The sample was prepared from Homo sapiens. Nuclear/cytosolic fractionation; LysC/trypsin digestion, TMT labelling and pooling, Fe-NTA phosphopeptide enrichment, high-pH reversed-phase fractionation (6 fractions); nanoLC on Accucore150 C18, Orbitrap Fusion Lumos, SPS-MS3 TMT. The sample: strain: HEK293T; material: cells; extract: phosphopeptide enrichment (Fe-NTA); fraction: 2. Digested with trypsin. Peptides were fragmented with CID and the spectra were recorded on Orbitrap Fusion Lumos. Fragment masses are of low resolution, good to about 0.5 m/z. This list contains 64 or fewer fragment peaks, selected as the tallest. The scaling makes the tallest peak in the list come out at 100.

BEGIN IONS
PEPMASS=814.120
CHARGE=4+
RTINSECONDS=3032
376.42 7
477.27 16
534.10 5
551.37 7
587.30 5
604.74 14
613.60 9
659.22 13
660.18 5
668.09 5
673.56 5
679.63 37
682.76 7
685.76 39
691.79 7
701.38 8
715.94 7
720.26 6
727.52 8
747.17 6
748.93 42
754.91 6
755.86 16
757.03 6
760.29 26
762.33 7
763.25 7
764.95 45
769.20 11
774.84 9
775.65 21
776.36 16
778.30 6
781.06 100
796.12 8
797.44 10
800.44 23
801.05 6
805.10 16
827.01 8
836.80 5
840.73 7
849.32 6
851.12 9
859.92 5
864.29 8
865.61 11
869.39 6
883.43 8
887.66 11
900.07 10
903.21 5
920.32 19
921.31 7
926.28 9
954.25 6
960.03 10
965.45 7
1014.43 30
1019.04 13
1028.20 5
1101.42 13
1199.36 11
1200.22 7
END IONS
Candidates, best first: {"(+229.16)-GEGDAPFS(+79.97)EPGTTSTQRPSS(+79.97)PETATK(+229.16)": "55%", "(+229.16)-GEGDAPFS(+79.97)EPGTTSTQRPSSPET(+79.97)ATK(+229.16)": "25%", "(+229.16)-GEGDAPFS(+79.97)EPGTTSTQRPS(+79.97)SPETATK(+229.16)": "10%"}
The site of the modification is ambiguous.
Protein: Serine/arginine repetitive matrix protein 2 (SRRM2, Q9UQ35)
Residues: 304-329
Precursor neutral mass: 3252.451 Da
Assignments (top candidate):
477.27  y2
659.22  b5
660.18  b5 isotope
685.76  y17+++
691.79  y10++
755.86  y11++
760.29  y5-H2O
769.20  b13-H2O++
887.66  b16-H3PO4++
903.21  b7
965.45  b17-H3PO4++
1014.43  b17++ or b18-H3PO4++
1019.04  y17-H2O++
1028.20  y17++
1101.42  b9-H3PO4
1199.36  b9
1200.22  b9 isotope